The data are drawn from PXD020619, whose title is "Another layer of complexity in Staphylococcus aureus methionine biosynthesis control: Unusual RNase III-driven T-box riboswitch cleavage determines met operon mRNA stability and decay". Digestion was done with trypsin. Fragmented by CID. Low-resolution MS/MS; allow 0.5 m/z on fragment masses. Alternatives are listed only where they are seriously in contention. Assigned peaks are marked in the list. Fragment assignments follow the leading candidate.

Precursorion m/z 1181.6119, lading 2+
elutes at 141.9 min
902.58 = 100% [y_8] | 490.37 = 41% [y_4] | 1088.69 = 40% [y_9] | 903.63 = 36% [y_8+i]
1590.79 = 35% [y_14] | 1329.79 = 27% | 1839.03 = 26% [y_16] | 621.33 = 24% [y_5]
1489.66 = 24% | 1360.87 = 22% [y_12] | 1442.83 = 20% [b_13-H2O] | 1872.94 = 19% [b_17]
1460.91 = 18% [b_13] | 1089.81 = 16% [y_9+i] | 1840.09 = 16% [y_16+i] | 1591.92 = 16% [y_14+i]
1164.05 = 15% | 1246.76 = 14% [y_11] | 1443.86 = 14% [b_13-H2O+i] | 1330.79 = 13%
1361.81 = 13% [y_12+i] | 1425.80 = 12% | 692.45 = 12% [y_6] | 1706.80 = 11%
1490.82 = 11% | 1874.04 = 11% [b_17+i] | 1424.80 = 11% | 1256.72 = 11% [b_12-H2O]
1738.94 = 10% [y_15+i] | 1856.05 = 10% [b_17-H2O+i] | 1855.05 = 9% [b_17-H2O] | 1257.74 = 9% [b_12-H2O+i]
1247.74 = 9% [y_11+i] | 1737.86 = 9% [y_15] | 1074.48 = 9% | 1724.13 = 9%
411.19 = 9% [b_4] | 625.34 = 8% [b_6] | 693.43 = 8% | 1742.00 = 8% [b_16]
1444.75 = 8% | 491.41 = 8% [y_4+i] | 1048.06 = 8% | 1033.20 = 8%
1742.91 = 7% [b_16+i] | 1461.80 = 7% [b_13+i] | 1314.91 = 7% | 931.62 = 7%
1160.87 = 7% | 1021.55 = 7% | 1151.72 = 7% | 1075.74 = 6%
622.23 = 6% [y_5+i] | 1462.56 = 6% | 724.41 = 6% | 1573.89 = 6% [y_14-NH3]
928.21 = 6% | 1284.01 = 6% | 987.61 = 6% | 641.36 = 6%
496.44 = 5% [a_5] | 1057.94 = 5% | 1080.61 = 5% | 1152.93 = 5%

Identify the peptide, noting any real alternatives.
LPEAITFTENASWPLAMPVFK [99%]